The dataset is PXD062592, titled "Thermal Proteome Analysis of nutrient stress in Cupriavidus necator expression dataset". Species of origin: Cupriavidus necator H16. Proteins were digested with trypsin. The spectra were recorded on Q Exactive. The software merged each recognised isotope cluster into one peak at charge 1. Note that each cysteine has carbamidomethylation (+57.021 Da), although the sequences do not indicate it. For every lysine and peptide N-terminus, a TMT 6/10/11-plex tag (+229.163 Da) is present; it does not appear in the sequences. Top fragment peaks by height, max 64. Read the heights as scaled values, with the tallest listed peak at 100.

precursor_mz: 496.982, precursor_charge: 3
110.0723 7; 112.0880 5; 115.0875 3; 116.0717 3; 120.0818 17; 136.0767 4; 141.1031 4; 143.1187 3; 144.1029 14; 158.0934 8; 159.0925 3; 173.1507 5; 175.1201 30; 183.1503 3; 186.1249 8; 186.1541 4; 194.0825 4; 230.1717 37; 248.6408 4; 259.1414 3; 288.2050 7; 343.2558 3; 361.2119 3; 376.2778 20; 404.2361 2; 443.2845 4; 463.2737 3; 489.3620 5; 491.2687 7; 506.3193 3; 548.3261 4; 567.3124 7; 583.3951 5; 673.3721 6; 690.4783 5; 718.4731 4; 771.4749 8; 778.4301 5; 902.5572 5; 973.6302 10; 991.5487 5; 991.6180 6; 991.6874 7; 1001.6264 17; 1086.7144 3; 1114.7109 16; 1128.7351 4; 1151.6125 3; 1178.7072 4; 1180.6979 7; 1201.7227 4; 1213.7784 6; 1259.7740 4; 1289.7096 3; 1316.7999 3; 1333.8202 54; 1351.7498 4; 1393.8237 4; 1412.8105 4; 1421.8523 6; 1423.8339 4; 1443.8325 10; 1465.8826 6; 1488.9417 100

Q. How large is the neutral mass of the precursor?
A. Neutral mass = 3 × (m/z − 1.00728) = 1487.924 Da.

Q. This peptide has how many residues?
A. Its length is 9 residues.

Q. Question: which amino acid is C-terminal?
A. Arginine, i.e. R.

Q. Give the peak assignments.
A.
mz,ion
175.12,y1
771.47,y7
1128.74,y8
361.21,b1
718.47,b2
902.56,b4
1001.63,b5
1114.71,b6
1213.78,b7
158.09,y1-NH3
259.14,y2-NH3
690.48,a2
973.63,a5
1086.71,a6
1488.94,precursor
112.09,Imm-R-NH3
230.17,cleaved tag

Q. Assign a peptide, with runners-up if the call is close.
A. MKPSVLVTR - confident

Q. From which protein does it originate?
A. D-glycerate dehydrogenase (H16_A2586, Q0K8K2), residues 1 to 9.

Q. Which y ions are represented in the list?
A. y1, y7 and y8.